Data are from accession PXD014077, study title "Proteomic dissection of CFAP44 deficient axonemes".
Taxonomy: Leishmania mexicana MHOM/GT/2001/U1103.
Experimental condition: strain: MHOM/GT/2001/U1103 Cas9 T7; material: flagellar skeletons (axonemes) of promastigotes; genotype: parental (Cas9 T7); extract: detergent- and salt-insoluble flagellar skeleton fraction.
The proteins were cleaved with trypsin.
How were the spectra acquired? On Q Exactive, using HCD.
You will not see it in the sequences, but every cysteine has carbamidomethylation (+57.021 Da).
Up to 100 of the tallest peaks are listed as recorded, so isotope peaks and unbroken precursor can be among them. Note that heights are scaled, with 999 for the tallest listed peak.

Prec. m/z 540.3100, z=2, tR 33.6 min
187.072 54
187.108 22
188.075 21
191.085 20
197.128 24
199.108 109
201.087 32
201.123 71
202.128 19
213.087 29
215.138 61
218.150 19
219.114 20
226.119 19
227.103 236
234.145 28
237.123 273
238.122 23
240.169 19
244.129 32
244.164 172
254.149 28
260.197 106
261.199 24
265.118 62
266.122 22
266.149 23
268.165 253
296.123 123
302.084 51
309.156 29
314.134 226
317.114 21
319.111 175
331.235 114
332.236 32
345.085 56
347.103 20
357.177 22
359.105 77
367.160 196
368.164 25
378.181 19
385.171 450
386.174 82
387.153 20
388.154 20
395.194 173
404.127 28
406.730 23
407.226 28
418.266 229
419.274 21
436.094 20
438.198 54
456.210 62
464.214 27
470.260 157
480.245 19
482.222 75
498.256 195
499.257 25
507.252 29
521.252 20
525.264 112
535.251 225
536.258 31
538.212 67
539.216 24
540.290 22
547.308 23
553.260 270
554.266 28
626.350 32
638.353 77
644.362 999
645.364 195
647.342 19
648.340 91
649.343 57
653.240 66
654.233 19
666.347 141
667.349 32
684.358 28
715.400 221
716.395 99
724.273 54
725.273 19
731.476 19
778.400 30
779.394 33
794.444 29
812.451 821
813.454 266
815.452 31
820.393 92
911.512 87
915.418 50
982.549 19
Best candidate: PAVPAPESAIK
Confidence in the match: 99%
Modified residues: none
Elemental formula: C49H82N12O15
Precursor error: +2.9 ppm
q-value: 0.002
Observed mass: 1078.605 Da
Marked peaks:
240.17 → a3
260.20 → y2
261.20 → y2 iso1
266.15 → internal-PAP
268.17 → b3
296.12 → internal-PES-H2O
314.13 → internal-PES
331.24 → y3
332.24 → y3 iso1
385.17 → internal-APES
386.17 → internal-APES iso1
395.19 → internal-PAPE
406.73 → y8++
418.27 → y4
419.27 → y4 iso1
482.22 → internal-PAPES
498.26 → internal-PESAI
499.26 → internal-PESAI iso1
547.31 → y5
553.26 → internal-PAPESA
554.27 → internal-PAPESA iso1
626.35 → y6-H2O
644.36 → y6
645.36 → y6 iso1
715.40 → y7
794.44 → y8-H2O
812.45 → y8
813.45 → y8 iso1
911.51 → y9
982.55 → y10